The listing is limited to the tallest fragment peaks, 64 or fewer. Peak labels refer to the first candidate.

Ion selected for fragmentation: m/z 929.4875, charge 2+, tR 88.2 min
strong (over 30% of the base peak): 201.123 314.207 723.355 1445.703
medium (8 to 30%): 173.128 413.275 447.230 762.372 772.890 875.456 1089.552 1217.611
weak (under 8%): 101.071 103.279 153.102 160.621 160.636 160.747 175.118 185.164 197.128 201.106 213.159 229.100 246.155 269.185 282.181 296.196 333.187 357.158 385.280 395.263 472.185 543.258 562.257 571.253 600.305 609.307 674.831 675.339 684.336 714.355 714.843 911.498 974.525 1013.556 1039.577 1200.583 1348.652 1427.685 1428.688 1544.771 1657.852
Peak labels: 175.118 (y1), 246.155 (y2), 333.187 (y3), 447.230 (y4), 562.257 (y5), 675.339 (y6), 762.372 (y7), 875.456 (y8), 974.525 (y9), 1089.552 (y10), 1217.611 (y11), 609.307 (y11(2+)), 1348.652 (y12), 674.831 (y12(2+)), 1445.703 (y13), 723.355 (y13(2+)), 1544.771 (y14), 772.890 (y14(2+)), 1657.852 (y15), 201.123 (b2), 314.207 (b3), 413.275 (b4), 1200.583 (y11-NH3), 600.305 (y11-H2O(2+)), 1427.685 (y13-H2O), 1428.688 (y13-NH3), 714.355 (y13-H2O(2+)), 714.843 (y13-NH3(2+)), 296.196 (b3-H2O), 395.263 (b4-H2O), 173.128 (a2), 385.280 (a4), 185.164 (internal-VI-CO), 197.128 (internal-VP), 201.106 (internal-PM-CO), 213.159 (internal-VI), 229.100 (internal-PM), 357.158 (internal-PMQ), 472.185 (internal-PMQD), 571.253 (internal-PMQDV), 684.336 (internal-PMQDVL), 101.071 (imm(Q))
Candidates, best first:
  TVIVPMQDVLSLDNSAR: 99%
Formula: C79H136N22O27S
Cleavages seen: 15 of 16
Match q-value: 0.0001
Precursor neutral mass: 1856.960 Da
Order not fixed by the main ion series: T1-V2

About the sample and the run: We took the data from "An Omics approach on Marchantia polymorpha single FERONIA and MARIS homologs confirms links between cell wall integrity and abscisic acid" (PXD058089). Species sampled: Marchantia polymorpha. Experimental condition: run type: fraction series; material: thallus with rhizoids; pooled conditions: Tak-1, Tak-2, Mpfer-1, Mpmri-1; extract: strong cation exchange fractionation; fraction: SCX fraction 6. Protease: trypsin. Mass spectrometer: Q Exactive Plus. Fragmentation method: HCD.